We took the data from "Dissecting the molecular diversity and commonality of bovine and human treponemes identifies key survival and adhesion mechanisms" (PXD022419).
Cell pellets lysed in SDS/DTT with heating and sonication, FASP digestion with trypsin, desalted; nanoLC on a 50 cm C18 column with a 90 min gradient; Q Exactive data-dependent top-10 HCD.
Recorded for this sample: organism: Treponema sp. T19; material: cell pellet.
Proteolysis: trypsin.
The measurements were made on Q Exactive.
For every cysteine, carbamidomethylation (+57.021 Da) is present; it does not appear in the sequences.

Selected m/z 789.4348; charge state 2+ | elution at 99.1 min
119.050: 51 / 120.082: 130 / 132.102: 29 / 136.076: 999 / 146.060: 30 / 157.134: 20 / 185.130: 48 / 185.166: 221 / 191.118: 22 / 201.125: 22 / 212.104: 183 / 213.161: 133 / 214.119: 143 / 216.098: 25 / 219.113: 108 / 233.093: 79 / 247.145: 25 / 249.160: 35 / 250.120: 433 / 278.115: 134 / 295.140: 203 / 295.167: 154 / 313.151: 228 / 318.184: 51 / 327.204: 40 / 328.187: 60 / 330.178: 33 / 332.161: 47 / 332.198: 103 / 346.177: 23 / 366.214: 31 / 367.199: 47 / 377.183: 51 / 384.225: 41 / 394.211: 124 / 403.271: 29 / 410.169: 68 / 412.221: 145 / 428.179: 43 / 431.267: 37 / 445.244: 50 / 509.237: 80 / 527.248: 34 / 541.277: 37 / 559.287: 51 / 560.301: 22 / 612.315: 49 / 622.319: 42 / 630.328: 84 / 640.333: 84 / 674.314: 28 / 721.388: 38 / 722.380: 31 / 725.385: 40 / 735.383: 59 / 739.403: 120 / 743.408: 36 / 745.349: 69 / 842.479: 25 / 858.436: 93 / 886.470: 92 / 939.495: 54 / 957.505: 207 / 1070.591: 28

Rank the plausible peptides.
VLDPNTVFALVNYI
Assignment confidence: 99%

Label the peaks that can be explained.
  132.102 y1
  295.167 y2
  213.161 b2
  328.187 b3
  640.333 b6
  739.403 b7
  886.470 b8
  957.505 b9
  1070.591 b10
  622.319 b6-H2O
  721.388 b7-H2O
  722.380 b7-NH3
  939.495 b9-H2O
  185.166 a2
  157.134 int. AL-CO
  185.130 int. AL
  191.118 int. FA-CO
  201.125 int. TV
  212.104 int. PN
  214.119 int. VN
  216.098 int. NT
  219.113 int. FA
  247.145 int. VF
  250.120 int. NY-CO
  278.115 int. NY
  295.140 int. PNT-H2O
  313.151 int. PNT
  318.184 int. VFA
  327.204 int. LVN
  332.198 int. FAL
  377.183 int. VNY
  412.221 int. PNTV
  428.179 int. DPNT
  431.267 int. VFAL
  559.287 int. PNTVF
  630.328 int. PNTVFA
  120.082 imm(F)
  136.076 imm(Y)